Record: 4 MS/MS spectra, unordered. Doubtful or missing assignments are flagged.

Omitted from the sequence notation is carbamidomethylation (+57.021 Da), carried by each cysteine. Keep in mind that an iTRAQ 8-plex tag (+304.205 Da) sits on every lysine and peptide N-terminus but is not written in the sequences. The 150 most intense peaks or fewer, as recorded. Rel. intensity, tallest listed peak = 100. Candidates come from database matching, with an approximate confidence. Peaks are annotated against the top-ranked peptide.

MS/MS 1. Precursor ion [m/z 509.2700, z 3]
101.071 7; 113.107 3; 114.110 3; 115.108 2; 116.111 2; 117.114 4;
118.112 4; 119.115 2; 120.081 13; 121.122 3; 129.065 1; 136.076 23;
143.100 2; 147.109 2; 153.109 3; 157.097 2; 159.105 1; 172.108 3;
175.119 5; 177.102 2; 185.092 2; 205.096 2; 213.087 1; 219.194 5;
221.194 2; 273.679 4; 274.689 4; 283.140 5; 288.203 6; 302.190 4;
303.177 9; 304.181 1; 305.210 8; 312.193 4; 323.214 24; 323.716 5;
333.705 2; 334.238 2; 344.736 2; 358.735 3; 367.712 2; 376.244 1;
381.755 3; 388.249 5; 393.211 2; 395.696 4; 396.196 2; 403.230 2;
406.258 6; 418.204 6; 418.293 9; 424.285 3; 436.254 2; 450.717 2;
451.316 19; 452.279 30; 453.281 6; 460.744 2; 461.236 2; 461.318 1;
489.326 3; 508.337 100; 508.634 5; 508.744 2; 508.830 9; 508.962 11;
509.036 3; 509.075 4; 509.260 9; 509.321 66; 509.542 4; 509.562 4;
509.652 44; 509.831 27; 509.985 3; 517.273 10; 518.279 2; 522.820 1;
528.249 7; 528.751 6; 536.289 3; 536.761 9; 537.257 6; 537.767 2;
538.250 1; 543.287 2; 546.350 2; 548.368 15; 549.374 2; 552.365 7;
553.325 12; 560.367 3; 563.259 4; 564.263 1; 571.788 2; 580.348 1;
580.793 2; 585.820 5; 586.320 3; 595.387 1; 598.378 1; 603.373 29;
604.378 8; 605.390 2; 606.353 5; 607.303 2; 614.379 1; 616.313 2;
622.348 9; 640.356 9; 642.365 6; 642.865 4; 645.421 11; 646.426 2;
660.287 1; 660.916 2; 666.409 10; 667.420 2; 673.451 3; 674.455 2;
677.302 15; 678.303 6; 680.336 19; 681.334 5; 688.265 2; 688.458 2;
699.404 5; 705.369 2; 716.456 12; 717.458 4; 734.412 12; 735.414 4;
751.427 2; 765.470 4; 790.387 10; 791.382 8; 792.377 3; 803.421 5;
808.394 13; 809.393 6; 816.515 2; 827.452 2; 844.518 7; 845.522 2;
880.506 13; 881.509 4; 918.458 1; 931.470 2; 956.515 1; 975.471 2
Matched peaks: 175.119 = y1; 288.203 = y2; 403.230 = y3; 563.259 = y4; 677.302 = y5; 790.387 = y6; 395.696 = y6++; 975.471 = y8; 536.761 = y9++; 452.279 = b1; 606.353 = b3; 734.412 = b4; 450.717 = y7-H2O++; 528.249 = y9-NH3++; 424.285 = a1; 283.140 = internal-PGQ; 101.071 = immonium Q; 305.210 = intact tag; 113.107 = reporter; 114.110 = reporter; 115.108 = reporter; 116.111 = reporter; 117.114 = reporter; 118.112 = reporter; 119.115 = reporter; 121.122 = reporter; 396.196 = y6++ M+1; 453.281 = b1 M+1; 528.751 = y9-NH3++ M+1; 564.263 = y4 M+1; 678.303 = y5 M+1; 735.414 = b4 M+1
Rank 1: FPGQLNCDLR with an M+2 precursor [0.99]

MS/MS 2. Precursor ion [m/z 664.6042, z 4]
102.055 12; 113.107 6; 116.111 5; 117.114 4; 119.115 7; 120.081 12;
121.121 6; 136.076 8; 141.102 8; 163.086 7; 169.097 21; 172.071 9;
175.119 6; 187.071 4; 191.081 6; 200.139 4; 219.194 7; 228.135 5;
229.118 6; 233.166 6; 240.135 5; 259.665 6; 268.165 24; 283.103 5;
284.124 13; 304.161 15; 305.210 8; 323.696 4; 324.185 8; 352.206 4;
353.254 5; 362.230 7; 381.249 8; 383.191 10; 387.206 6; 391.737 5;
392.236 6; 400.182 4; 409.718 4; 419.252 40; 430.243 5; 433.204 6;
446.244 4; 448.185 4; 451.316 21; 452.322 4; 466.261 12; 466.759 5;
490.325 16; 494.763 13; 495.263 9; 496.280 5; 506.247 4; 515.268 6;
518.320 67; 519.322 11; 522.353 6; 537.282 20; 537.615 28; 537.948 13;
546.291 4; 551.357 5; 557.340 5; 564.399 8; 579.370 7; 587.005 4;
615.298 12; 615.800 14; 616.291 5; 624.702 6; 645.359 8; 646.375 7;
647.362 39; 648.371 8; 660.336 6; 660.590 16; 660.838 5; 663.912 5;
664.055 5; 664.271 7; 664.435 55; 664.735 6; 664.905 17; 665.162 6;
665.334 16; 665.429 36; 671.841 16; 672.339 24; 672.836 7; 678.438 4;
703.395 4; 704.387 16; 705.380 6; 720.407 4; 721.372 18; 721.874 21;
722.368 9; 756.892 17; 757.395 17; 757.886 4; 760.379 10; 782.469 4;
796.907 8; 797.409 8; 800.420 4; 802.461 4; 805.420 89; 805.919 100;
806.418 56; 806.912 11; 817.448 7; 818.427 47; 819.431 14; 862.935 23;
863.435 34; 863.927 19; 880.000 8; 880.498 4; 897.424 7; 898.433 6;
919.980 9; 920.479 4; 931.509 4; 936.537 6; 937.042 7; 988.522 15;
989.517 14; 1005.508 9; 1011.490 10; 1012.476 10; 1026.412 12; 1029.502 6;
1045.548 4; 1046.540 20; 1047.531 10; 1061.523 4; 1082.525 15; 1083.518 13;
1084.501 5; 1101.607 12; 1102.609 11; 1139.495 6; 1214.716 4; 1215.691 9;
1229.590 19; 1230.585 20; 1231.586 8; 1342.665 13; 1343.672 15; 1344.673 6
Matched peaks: 175.119 = y1; 304.161 = y2; 433.204 = y3; 546.291 = y4; 645.359 = y5; 760.379 = y6; 897.424 = y7; 1011.490 = y8; 506.247 = y8++; 1082.525 = y9; 1229.590 = y10; 615.298 = y10++; 1342.665 = y11; 671.841 = y11++; 721.372 = y12++; 756.892 = y13++; 805.420 = y14++; 537.282 = y14+++; 862.935 = y15++; 362.230 = b1; 419.252 = b2; 518.320 = b3; 647.362 = b4; 704.387 = b5; 818.427 = b6; 931.509 = b7; 1046.540 = b8; 796.907 = y14-NH3++; 800.420 = b6-H2O; 1029.502 = b8-NH3; 490.325 = a3; 660.336 = prec-NH3++++; 141.102 = internal-PA-CO; 169.097 = internal-PA; 172.071 = internal-GN; 187.071 = internal-Q[Deamidated]G; 200.139 = internal-NL-CO; 228.135 = internal-NL; 229.118 = internal-VQ[Deamidated]; 268.165 = internal-PAV; 284.124 = internal-DPA; 381.249 = internal-PAVL; 383.191 = internal-DPAV; 400.182 = internal-VQ[Deamidated]GN; 102.055 = immonium E; 305.210 = intact tag; 113.107 = reporter; 116.111 = reporter; 117.114 = reporter; 119.115 = reporter; 121.121 = reporter; 519.322 = b3 M+1; 537.615 = y14+++ M+1; 537.948 = y14+++ M+2; 615.800 = y10++ M+1; 648.371 = b4 M+1; 660.590 = prec-NH3++++ M+1; 660.838 = prec-NH3++++ M+2; 672.339 = y11++ M+1; 672.836 = y11++ M+2; 721.874 = y12++ M+1; 757.395 = y13++ M+1; 797.409 = y14-NH3++ M+1; 805.919 = y14++ M+1; 806.418 = y14++ M+2; 819.431 = b6 M+1; 863.435 = y15++ M+1; 898.433 = y7 M+1; 1230.585 = y10 M+1; 1231.586 = y10 M+2; 1343.672 = y11 M+1; 1344.673 = y11 M+2
Rank 1: GGVQ[Deamidated]GNLDPAVLFANHDVIEER [0.85]; else GGVQGN[Deamidated]LDPAVLFANHDVIEER [0.10]
Localization is not certain.

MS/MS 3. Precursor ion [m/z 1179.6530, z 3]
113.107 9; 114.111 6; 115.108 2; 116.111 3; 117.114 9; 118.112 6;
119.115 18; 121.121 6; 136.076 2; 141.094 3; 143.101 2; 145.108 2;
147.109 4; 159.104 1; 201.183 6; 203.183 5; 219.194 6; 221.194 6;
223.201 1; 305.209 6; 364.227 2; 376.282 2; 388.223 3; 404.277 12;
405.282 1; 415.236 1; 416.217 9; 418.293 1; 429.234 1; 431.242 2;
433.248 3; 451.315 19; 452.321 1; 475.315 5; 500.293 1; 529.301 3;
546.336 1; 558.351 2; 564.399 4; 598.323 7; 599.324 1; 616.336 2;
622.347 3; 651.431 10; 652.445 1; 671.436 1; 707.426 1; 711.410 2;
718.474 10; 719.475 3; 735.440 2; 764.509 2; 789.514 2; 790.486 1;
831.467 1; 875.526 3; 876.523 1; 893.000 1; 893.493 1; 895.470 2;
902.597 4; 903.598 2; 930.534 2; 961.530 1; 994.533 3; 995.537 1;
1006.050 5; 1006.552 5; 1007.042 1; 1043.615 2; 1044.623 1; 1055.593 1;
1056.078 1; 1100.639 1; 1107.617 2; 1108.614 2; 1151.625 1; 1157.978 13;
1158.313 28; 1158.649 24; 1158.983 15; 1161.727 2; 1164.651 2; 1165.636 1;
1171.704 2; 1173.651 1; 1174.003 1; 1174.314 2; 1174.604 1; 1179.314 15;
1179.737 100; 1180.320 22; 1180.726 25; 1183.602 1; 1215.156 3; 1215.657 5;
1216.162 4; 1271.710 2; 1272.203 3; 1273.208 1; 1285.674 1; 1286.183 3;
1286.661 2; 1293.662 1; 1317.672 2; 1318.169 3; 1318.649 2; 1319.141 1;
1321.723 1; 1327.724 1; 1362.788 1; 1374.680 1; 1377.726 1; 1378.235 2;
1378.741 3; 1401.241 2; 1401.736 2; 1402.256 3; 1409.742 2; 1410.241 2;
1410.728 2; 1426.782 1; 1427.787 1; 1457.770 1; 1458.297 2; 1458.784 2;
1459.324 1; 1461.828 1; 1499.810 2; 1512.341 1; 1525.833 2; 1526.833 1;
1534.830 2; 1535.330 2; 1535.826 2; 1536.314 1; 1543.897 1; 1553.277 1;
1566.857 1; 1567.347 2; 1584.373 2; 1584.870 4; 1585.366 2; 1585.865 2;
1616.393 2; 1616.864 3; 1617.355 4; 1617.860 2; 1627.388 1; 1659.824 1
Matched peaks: 451.315 = y1; 564.399 = y2; 718.474 = y4; 789.514 = y5; 902.597 = y6; 1171.704 = y9; 893.000 = y13++; 1006.050 = y15++; 1055.593 = y16++; 1215.156 = y19++; 1271.710 = y20++; 1401.241 = y22++; 1457.770 = y23++; 1566.857 = y25++; 404.277 = b1; 475.315 = b2; 622.347 = b3; 735.440 = b4; 895.470 = b5; 994.533 = b6; 1107.617 = b7; 1164.651 = b8; 1327.724 = b9; 1426.782 = b10; 1525.833 = b11; 1317.672 = b20++; 1409.742 = b22++; 558.351 = b3-CH4SO; 671.436 = b4-CH4SO; 831.467 = b5-CH4SO; 930.534 = b6-CH4SO; 1043.615 = b7-CH4SO; 1100.639 = b8-CH4SO; 1174.604 = b17-NH3++; 1534.830 = b25-NH3++; 376.282 = a1; 1157.978 = prec-CH4SO+++; 1173.651 = prec-NH3+++; 1179.314 = prec+++; 136.076 = immonium Y; 113.107 = reporter; 114.111 = reporter; 115.108 = reporter; 116.111 = reporter; 117.114 = reporter; 118.112 = reporter; 119.115 = reporter; 121.121 = reporter; 405.282 = b1 M+1; 452.321 = y1 M+1; 719.475 = y4 M+1; 903.598 = y6 M+1; 995.537 = b6 M+1; 1006.552 = y15++ M+1; 1044.623 = b7-CH4SO M+1; 1108.614 = b7 M+1; 1158.313 = prec-CH4SO+++ M+1; 1158.649 = prec-CH4SO+++ M+2; 1158.983 = prec-CH4SO+++ M+3; 1215.657 = y19++ M+1; 1216.162 = y19++ M+2; 1272.203 = y20++ M+1; 1318.169 = b20++ M+1; 1401.736 = y22++ M+1; 1410.241 = b22++ M+1; 1427.787 = b10 M+1; 1526.833 = b11 M+1; 1535.330 = b25-NH3++ M+1; 1535.826 = b25-NH3++ M+2; 1567.347 = y25++ M+1
Rank 1: VAM[Oxidation]LCVIGYVVPEFYRFPGDIAPGLK with an M+1 precursor [0.99]

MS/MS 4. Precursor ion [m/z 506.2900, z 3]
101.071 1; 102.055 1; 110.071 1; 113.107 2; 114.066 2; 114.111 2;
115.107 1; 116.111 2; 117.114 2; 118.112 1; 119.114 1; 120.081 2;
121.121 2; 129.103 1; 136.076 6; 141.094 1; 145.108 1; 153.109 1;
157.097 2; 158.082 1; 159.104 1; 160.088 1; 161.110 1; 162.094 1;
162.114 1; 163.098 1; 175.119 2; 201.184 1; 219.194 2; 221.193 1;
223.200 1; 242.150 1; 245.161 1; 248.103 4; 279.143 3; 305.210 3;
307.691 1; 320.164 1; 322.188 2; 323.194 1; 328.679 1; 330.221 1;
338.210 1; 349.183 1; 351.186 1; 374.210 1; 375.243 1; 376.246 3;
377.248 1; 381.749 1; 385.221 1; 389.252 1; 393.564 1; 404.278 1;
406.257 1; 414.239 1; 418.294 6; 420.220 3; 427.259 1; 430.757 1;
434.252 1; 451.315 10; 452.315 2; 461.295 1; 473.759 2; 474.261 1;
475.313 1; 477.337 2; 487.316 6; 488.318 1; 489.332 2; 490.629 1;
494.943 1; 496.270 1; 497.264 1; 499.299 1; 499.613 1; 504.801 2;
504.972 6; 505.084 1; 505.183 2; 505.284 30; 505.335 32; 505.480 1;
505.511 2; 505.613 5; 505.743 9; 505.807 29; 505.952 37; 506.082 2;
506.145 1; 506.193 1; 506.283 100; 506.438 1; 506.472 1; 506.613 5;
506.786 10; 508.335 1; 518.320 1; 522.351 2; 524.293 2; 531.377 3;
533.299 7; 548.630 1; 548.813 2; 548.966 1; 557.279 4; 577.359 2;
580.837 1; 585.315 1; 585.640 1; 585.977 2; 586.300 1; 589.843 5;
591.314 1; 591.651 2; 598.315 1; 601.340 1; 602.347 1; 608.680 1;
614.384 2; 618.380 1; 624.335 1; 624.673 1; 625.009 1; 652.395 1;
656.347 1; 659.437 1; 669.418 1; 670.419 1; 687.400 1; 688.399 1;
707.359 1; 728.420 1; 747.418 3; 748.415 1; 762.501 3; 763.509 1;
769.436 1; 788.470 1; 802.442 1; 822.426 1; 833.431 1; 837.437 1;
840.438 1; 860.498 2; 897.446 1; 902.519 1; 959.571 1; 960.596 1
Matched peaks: 175.119 = y1; 349.183 = y3; 420.220 = y4; 557.279 = y5; 279.143 = y5++; 656.347 = y6; 328.679 = y6++; 769.436 = y7; 385.221 = y7++; 434.252 = b1; 618.380 = b3; 747.418 = b4; 860.498 = b5; 959.571 = b6; 548.813 = b7++; 320.164 = y6-NH3++; 406.257 = a1; 505.952 = prec+++; 102.055 = immonium E; 110.071 = immonium H; 305.210 = intact tag; 113.107 = reporter; 114.111 = reporter; 115.107 = reporter; 116.111 = reporter; 117.114 = reporter; 118.112 = reporter; 119.114 = reporter; 121.121 = reporter; 748.415 = b4 M+1
Rank 1: EALQ[Deamidated]LVHASSR with an M+1 precursor [0.75]

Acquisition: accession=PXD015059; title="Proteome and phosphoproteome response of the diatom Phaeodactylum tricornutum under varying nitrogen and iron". Derived from Phaeodactylum tricornutum. Proteins were subjected to digestion with trypsin. For these measurements the instrument was LTQ Orbitrap Velos.